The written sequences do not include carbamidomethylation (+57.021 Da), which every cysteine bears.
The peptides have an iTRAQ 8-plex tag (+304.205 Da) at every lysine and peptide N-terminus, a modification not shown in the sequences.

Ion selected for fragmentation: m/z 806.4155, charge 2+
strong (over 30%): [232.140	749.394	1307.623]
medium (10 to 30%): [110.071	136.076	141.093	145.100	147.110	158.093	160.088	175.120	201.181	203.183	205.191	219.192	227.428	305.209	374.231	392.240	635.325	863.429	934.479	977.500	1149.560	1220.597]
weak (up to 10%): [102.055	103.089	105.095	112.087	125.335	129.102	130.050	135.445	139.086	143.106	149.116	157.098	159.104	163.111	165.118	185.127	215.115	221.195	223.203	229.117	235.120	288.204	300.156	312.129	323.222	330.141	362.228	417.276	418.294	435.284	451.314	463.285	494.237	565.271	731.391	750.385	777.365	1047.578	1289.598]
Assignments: 175.120 = y(1)+ +R, 232.140 = y(2)+ +G, 494.237 = y(4)+ +FD, 565.271 = y(5)+ +A, 749.394 = y(7)+ +AL, 977.500 = y(9)+ +LD, 1149.560 = y(11)+ +GD, 1220.597 = y(12)+ +A, 392.240 = b(1)+ +S, 463.285 = b(2)+ +A, 635.325 = b(4)+ +GD, 863.429 = b(6)+ +LD, 934.479 = b(7)+ +A, 1047.578 = b(8)+ +L, 158.093 = y(1)-NH3+, 215.115 = y(2)-NH3+, 330.141 = y(3)-NH3+, 731.391 = y(7)-H2O+, 435.284 = a(2)+, 185.127 = int. AL, 229.117 = int. DL, 300.156 = int. LDA, 112.087 = Imm-R-NH3
Likeliest peptide: SAGDLDALAFDGR [99%]
PTMs: only the fixed ones; Bond coverage: 9 of 12; Protein's organism: Capra hircus; Residues the ladder does not order: G3-D4, L5-D6, F10-D11

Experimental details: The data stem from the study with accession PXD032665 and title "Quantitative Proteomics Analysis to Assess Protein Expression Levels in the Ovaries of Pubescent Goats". Derived from Capra hircus. Experimental condition: strain: Anhui white goat; material: ovary; itraq mix: prepubertal and pubertal ovaries. Cleavage enzyme: trypsin. The mass spectrometer was Q Exactive HF.